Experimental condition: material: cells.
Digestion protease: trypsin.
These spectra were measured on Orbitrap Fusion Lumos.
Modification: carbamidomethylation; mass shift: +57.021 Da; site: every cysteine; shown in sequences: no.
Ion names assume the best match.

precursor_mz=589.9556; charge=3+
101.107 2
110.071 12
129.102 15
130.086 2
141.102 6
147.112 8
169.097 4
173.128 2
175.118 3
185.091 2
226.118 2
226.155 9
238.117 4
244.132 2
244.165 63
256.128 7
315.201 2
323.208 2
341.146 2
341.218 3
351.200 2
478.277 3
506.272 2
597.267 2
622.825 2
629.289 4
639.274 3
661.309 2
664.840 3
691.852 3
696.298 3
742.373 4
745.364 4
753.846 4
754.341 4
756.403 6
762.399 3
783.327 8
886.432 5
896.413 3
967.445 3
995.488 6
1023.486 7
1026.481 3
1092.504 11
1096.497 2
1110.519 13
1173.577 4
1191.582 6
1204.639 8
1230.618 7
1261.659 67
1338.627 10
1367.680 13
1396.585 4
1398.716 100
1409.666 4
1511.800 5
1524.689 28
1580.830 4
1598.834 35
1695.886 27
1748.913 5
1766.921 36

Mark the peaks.
147.112 → y1
244.165 → y2
745.364 → y7
1026.481 → y10
244.132 → b2
629.289 → b6
742.373 → b7
886.432 → b9
1023.486 → b10
1110.519 → b11
1338.627 → b13
1409.666 → b14
1524.689 → b15
129.102 → y1-H2O
130.086 → y1-NH3
226.155 → y2-H2O
226.118 → b2-H2O
341.146 → b3-NH3
1092.504 → b11-H2O
1191.582 → b12-H2O
661.309 → b13-NH3++
753.846 → b15-H2O++
754.341 → b15-NH3++
101.107 → a1
995.488 → a10
110.071 → H immonium

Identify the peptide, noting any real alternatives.
KDNAEAISGHSVEADPK
ID confidence: 0.99

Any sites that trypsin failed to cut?
Number missed: 1, directly after K1.

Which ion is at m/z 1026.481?
The signal at m/z 1026.481 is annotated y10: the last 10 residues (SGHSVEADPK), charge 1+.

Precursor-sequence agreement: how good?
Error +0.8 ppm vs. calculated m/z 589.9551.